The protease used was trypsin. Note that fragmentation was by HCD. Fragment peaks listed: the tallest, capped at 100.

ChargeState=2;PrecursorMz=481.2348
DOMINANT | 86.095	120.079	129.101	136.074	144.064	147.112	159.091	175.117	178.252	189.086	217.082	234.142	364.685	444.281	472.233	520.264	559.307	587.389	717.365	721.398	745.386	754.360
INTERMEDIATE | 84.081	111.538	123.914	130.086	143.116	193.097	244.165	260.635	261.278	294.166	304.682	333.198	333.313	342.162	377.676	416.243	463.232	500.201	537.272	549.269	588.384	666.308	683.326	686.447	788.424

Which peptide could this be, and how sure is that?
  DTWDPISK 98%

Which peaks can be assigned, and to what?
84.081 is immonium K-NH3, 86.095 is immonium L/I, 129.101 is y1-H2O, 130.086 is y1-NH3, 147.112 is y1, 159.091 is immonium W, 189.086 is a2, 217.082 is b2, 234.142 is y2, 364.685 is y6-NH3++, 444.281 is y4, 472.233 is precursor-H2O++, 559.307 is y5, 745.386 is y6